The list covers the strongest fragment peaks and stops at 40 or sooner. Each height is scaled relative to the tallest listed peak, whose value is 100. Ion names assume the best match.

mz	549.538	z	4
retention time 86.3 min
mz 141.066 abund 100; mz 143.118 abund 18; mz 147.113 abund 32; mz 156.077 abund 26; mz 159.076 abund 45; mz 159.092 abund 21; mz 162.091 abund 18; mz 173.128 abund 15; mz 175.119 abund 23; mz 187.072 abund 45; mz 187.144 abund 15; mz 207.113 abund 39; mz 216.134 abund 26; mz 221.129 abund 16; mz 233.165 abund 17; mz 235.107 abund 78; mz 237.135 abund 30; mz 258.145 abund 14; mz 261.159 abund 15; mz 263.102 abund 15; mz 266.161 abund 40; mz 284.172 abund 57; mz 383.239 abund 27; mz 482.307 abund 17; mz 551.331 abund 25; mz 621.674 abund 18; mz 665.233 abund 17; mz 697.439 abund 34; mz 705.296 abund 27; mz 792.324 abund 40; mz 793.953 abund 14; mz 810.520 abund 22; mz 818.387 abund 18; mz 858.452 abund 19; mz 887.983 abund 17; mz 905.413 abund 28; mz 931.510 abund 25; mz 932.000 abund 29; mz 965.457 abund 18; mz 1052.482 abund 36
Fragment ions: 147.113: y1+ +K, 284.172: y2+ +H, 383.239: y3+ +V, 482.307: y4+ +V, 697.439: y6+ +SK, 810.520: y7+ +L, 793.953: y14++, 887.983: y16++ +GM, 931.510: y17++ +S, 187.072: b2+ +AD, 266.161: y2-H2O+, 159.076: a2+
Proposed sequence: ADFSGMSSRADLFLSKVVHK [almost certain]
Chemical formula: C97H155N27O29S; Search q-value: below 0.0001; Organism: Equus caballus

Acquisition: Species: Equus caballus. Digestion enzyme: trypsin. Peptides were fragmented with HCD.